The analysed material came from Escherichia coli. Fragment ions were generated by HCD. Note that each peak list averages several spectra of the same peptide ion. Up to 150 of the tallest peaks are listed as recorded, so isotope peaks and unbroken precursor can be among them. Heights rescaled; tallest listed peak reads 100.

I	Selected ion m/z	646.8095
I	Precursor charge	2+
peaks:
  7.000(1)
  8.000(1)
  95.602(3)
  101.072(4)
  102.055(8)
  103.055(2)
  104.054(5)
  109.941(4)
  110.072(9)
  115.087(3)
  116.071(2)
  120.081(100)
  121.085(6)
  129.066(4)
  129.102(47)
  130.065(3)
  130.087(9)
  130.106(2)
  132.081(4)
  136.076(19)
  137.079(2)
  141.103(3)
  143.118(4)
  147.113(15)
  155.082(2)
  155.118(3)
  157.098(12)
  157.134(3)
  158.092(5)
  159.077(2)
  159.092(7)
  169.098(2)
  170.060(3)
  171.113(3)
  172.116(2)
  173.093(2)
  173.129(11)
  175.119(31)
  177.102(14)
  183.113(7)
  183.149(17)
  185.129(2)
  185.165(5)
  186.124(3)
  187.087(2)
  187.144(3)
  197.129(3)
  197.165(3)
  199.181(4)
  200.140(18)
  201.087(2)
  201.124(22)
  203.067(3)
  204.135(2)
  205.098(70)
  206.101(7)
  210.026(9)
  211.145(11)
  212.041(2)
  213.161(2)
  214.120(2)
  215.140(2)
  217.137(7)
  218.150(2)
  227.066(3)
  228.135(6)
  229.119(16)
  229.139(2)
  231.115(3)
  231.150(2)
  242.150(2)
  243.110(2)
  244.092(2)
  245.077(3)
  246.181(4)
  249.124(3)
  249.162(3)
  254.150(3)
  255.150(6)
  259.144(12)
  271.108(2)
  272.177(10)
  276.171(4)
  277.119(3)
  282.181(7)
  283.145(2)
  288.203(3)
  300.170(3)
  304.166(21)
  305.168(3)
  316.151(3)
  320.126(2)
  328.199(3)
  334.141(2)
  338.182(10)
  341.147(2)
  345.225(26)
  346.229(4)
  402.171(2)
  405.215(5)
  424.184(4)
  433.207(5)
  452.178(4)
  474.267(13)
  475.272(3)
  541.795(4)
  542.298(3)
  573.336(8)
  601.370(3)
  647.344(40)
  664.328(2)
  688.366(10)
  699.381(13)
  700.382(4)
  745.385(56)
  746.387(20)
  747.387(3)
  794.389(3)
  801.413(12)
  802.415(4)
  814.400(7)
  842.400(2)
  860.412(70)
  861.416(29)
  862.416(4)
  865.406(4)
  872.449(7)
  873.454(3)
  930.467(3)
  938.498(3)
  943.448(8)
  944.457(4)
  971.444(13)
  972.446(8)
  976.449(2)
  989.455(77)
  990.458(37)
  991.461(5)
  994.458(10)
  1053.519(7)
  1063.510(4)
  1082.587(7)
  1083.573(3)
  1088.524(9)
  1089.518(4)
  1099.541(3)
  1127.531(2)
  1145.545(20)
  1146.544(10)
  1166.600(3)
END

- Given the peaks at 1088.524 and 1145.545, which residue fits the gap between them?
  Observed difference: 57.021. Matching residue: glycine (G). Residue mass: 57.021.

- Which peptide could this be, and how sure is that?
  {"FGVEDGS(+27.99)VEGLR": "99%"}

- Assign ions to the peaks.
  120.08 = immonium F, 989.46 = y9, 205.10 = b2, 860.41 = y8, 745.39 = y7, 129.10 = internal GV-CO, 990.46 = y9 iso1, 175.12 = y1, 861.42 = y8 iso1, 345.23 = y3, 201.12 = internal VE-CO, 304.17 = b3, 746.39 = y7 iso1, 1145.55 = y11, 229.12 = internal VE, 177.10 = a2, 971.44 = y9-H2O, 474.27 = y4, 157.10 = internal GV, 1146.54 = y11 iso1, 688.37 = y6, 1088.52 = y10, 972.45 = y9-H2O iso1, 102.06 = immonium E, 573.34 = y5, 206.10 = b2 iso1, 121.09 = immonium F iso1, 158.09 = y1-NH3, 405.22 = a4, 991.46 = y9 iso2, 433.21 = b4, 143.12 = internal GL-CO, 1089.52 = y10 iso1, 276.17 = a3, 862.42 = y8 iso2, 346.23 = y3 iso1, 305.17 = b3 iso1, 171.11 = internal GL, 475.27 = y4 iso1, 328.20 = y3-NH3, 245.08 = internal ED, 747.39 = y7 iso2, 288.20 = y2, 227.07 = internal ED-H2O, 842.40 = y8-H2O, 187.09 = b2-H2O, 1127.53 = y11-H2O, 130.11 = internal GV-CO iso1

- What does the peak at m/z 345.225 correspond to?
  mz=345.225; ion=y3; description=the last 3 residues (GLR), charge 1+

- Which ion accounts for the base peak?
  The ion immonium F gives the peak at m/z 120.081; it corresponds to the immonium ion of phenylalanine.